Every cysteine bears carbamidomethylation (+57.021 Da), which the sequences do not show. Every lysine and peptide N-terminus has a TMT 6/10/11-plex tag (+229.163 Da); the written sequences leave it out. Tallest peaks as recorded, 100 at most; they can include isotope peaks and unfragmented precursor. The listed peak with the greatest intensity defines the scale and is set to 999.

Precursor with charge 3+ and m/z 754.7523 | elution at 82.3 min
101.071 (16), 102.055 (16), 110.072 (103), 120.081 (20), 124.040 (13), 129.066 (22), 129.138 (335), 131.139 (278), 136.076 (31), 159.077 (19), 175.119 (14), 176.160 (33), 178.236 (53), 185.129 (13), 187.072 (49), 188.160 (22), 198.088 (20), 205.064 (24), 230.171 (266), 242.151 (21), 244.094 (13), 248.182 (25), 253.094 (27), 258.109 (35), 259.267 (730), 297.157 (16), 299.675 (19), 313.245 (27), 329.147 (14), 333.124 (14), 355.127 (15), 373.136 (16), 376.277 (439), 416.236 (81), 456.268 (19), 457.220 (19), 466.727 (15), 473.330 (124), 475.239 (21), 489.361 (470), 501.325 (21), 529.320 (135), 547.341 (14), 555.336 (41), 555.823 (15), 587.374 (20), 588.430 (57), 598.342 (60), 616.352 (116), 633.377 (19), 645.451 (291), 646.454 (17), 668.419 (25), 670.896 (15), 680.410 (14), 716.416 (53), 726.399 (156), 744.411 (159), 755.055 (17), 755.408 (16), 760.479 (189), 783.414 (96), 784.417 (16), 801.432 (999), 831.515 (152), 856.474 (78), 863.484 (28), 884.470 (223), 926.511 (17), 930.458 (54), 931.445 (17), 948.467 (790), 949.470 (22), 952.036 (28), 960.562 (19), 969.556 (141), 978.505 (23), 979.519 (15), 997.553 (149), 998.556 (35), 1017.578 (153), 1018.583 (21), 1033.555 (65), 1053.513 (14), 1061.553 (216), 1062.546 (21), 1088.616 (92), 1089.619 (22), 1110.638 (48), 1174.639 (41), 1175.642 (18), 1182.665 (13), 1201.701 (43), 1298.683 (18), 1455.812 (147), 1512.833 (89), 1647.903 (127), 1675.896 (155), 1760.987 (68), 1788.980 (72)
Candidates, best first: {"GELSQGM(+15.99)ILAGEADGVLK": 0.99}
Mods: oxidation on M7
Chemical formula: C92[13C]8H170N22[15N]2O32S
Theoretical neutral mass: 2261.2343 Da
Matched intensity: 71%
Bonds covered: 16 of 17
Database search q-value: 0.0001
Protein match: Methionine--tRNA ligase (metG, P37465)
Position in protein: 632-649
Taxon: Bacillus subtilis
Neutral mass: 2261.235 Da
Order not shown by the fragments: G1-E2
Ions assigned: 801.432 -> b6, 948.467 -> b7, 489.361 -> y2, 376.277 -> y1, 129.138 -> tag reporter, 645.451 -> y4, 131.139 -> tag reporter, 230.171 -> whole tag, 884.470 -> b7-CH4SO, 1061.553 -> b8, 760.479 -> y5, 744.411 -> b5, 726.399 -> b5-H2O, 1017.578 -> y8, 831.515 -> y6, 997.553 -> b8-CH4SO, 529.320 -> b3, 616.352 -> b4, 1088.616 -> y9, 416.236 -> b2, 1033.555 -> a8, 598.342 -> b4-H2O, 588.430 -> y3, 930.458 -> b7-H2O, 716.416 -> a5, 187.072 -> int. GE, 1110.638 -> b9-CH4SO, 1201.701 -> y10, 1174.639 -> b9, 258.109 -> int. AGE, 998.556 -> b8-CH4SO iso1, 205.064 -> int. GM(+15.99), 949.470 -> b7 iso1, 129.066 -> int. AG, 1089.619 -> y9 iso1, 242.151 -> int. LAG, 1018.583 -> y8 iso1, 501.325 -> a3, 159.077 -> int. GE-CO, 960.562 -> y7, 1175.642 -> b9 iso1, 646.454 -> y4 iso1, 931.445 -> b7-NH3, 101.071 -> imm. Q, 102.055 -> imm. E, 373.136 -> int. GEAD, 329.147 -> int. AGEA, 333.124 -> int. QGM(+15.99), 185.129 -> int. LA, 244.094 -> int. ADG

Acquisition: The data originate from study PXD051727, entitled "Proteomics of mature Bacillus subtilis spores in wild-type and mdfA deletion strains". Material from Bacillus subtilis PY79 was analysed. The proteins underwent trypsin digestion. Acquisition instrument: Orbitrap Fusion.